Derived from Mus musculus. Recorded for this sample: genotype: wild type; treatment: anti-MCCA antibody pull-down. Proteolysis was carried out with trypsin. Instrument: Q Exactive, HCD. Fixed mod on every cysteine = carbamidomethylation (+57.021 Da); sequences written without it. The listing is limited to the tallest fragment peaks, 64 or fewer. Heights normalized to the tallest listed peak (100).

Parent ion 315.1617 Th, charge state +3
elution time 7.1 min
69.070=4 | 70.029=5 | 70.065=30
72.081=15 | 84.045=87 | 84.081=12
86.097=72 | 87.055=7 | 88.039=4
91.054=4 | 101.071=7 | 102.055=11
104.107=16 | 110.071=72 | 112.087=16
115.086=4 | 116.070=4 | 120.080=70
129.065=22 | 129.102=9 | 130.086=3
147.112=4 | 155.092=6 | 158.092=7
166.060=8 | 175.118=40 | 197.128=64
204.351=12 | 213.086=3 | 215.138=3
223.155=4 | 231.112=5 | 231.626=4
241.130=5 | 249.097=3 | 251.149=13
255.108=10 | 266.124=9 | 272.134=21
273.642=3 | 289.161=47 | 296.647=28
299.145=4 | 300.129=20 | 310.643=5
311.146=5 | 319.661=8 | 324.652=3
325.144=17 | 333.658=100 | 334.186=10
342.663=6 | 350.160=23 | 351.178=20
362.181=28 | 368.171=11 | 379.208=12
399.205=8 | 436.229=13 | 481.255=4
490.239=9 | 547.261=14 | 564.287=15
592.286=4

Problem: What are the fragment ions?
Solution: immonium E-H2O (84.045), immonium L/I (86.097), immonium N (87.055), immonium Q (101.071), a1 (102.055), immonium H (110.071), immonium R-NH3 (112.087), immonium F (120.080), y1-NH3 (158.092), y1 (175.118), a2 (215.138), internal IH-CO (223.155), internal IH (251.149), internal HQ (266.124), y2-NH3 (272.134), y2 (289.161), y5-NH3++ (342.663), y5++ (351.178), b3-H2O (362.181), internal IHQ (379.208), y6-NH3++ (399.205), y3 (436.229), b4-H2O (490.239), y4-NH3 (547.261), y4 (564.287)

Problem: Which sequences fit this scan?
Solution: EIHQFNR
Assignment confidence: confident
Competing matches: none close

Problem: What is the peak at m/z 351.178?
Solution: That's y5++ at m/z 351.178, in other words the last 5 residues (HQFNR), charge 2+.

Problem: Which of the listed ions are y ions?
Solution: y1, y2, y3, y4 and y5.

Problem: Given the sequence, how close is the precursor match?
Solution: The theoretical value, m/z 315.1630, yields a relative error of -4.1 ppm.